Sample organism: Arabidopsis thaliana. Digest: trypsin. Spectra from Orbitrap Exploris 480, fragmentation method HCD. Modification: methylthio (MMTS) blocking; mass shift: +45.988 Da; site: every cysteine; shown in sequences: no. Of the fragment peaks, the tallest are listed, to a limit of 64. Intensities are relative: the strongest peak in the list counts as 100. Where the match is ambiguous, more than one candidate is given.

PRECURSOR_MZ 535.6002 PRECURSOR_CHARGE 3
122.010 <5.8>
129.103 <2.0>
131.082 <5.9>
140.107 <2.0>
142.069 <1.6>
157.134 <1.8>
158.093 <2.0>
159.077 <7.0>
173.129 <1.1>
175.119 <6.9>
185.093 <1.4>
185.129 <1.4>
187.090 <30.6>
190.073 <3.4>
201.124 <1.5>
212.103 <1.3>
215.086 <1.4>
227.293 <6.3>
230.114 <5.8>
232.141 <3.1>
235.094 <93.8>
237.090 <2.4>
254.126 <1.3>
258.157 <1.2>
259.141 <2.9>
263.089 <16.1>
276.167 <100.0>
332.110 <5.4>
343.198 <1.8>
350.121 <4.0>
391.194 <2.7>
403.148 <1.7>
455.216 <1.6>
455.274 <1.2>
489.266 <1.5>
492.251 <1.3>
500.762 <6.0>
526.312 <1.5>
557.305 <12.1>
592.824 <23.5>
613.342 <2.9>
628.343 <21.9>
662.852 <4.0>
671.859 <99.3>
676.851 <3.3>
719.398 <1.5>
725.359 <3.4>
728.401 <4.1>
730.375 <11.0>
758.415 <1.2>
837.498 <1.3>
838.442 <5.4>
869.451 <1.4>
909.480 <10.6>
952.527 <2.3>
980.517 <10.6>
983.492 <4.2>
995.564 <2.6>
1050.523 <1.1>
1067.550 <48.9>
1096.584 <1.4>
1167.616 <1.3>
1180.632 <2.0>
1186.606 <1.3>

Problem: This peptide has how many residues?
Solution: The peptide is 14 residues long.

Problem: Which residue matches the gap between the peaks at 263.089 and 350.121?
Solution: Delta = 87.032; match: serine (S) (residue mass 87.032).

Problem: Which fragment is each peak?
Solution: 175.119 -> y1; 276.167 -> y2; 391.194 -> y3; 730.375 -> y6; 500.762 -> y8^2+; 557.305 -> y9^2+; 592.824 -> y10^2+; 628.343 -> y11^2+; 671.859 -> y12^2+; 728.401 -> y13^2+; 263.089 -> b2; 350.121 -> b3; 158.093 -> y1-NH3; 258.157 -> y2-H2O; 259.141 -> y2-NH3; 869.451 -> y7-NH3; 983.492 -> y8-NH3; 492.251 -> y8-NH3^2+; 1096.584 -> y9-NH3; 1167.616 -> y10-NH3; 662.852 -> y12-H2O^2+; 719.398 -> y13-H2O^2+; 332.110 -> b3-H2O; 403.148 -> b4-H2O; 1067.550 -> b10-H2O; 122.010 -> a1; 235.094 -> a2; 131.082 -> internal-SA-CO; 157.134 -> internal-AL-CO; 159.077 -> internal-SA; 173.129 -> internal-LS-CO; 185.129 -> internal-AL; 201.124 -> internal-LS; 212.103 -> internal-SAA-H2O; 230.114 -> internal-SAA; 343.198 -> internal-LSAA; 455.216 -> internal-PLED; 455.274 -> internal-ALNR

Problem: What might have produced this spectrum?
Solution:
* CLSAALNRPLEDTR (confidence 99%)

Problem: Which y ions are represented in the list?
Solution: y1, y2, y3, y6, y8, y9, y10, y11, y12 and y13.